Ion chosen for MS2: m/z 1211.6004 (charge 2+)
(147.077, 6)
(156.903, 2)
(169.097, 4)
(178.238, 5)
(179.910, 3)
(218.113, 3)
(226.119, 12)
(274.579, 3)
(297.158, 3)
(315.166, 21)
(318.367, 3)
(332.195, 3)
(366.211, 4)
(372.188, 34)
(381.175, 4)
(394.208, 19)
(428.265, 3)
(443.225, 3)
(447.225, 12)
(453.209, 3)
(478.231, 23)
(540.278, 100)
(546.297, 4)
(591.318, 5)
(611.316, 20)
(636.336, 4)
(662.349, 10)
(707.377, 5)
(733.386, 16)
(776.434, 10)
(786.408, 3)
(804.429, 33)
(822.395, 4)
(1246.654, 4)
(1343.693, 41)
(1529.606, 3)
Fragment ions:
147.08	y1
218.11	y2
315.17	y3
372.19	y4
443.23	y5
540.28	y6
611.32	y7
1246.65	y14
1343.69	y15
332.20	b3
447.23	b4
546.30	b5
297.16	y3-18
169.10	internal-PA
226.12	internal-QP
381.18	internal-PPAD
394.21	internal-PAGPA
478.23	internal-PPPAD
591.32	internal-PPPADL
Rank 1: ALFDVEFEQPPPADLAAAPAGPAQ - firm
Mods: none
Formula: C111H164N26O35
Monoisotopic mass: 2421.1852 Da
Explained intensity: 74%
Bonds covered: 12 of 23
From protein: Double-stranded RNA-specific editase 1-like isoform X1 (LOC113501977, A0A7E5WEI7)
Taxon: Trichoplusia ni
Observed mass: 2421.186 Da

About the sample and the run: Species in the dataset: Spodoptera frugiperda and Trichoplusia ni. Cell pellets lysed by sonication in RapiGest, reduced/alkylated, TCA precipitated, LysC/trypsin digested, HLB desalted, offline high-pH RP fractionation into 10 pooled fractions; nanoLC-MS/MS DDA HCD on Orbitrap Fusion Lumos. Sample conditions: strain: High Five; material: cells; extract: tryptic peptides, high pH reversed-phase prefractionated; method: MaxQuant Andromeda peak list, HCD FTMS. The digesting enzyme was trypsin. Fragments with a clear isotope pattern were recalculated as singly charged ions.